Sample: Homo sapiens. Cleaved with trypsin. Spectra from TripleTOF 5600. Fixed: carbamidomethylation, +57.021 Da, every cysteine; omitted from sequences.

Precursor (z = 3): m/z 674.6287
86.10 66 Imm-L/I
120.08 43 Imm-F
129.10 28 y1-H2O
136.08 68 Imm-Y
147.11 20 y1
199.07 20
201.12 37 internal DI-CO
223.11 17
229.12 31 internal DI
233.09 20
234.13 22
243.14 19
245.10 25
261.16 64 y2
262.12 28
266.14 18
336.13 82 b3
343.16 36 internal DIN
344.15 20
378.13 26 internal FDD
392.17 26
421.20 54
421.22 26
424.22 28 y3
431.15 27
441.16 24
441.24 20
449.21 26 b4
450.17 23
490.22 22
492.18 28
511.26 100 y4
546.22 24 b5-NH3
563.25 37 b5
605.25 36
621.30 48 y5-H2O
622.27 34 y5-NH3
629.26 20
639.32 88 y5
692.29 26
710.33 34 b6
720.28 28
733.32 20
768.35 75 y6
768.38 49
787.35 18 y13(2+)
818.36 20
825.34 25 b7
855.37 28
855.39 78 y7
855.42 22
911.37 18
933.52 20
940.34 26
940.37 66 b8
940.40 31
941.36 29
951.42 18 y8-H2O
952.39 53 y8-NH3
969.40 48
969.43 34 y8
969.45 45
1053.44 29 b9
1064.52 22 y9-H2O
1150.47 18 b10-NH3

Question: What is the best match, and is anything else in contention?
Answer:
1) YGDINFDDLNSEQSYNK (0.99)